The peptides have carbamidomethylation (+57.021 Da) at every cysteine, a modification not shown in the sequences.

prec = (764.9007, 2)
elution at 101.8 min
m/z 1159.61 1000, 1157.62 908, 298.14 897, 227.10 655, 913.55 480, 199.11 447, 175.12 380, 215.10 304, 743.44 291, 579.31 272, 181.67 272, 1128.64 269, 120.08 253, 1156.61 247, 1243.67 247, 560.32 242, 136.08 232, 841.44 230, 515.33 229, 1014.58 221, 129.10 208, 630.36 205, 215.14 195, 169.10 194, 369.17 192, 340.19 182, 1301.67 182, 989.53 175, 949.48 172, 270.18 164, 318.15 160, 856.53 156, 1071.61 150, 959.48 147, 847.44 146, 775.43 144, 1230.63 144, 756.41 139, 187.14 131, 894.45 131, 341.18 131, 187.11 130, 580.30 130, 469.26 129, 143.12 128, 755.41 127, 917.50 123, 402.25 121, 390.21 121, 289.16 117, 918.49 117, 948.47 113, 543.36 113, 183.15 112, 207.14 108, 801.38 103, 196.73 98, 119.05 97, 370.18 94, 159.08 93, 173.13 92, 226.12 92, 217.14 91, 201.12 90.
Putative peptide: VDADGGTGLLDLLNR [0.99]
Formula: C64H109N19O24
Theoretical neutral mass: 1527.7893 Da
Matched intensity: 23%
Bonds covered: 13 of 14
Protein match: Thiazole synthase (thiG, P9WG73)
Protein positions: 49-63
Order not fixed by the main ion series: V1-D2
Fragment assignments: 175.12 y_1 +R | 289.16 y_2 +N | 402.25 y_3 +L | 515.33 y_4 +L | 630.36 y_5 +D | 743.44 y_6 +L | 856.53 y_7 +L | 913.55 y_8 +G | 1014.58 y_9 +T | 1071.61 y_10 +G | 1128.64 y_11 +G | 1243.67 y_12 +D | 215.10 b_2 +VD | 187.11 a_2

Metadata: Material from Mycobacterium tuberculosis H37Rv was analysed. Digested with trypsin. Instrument = Orbitrap Eclipse.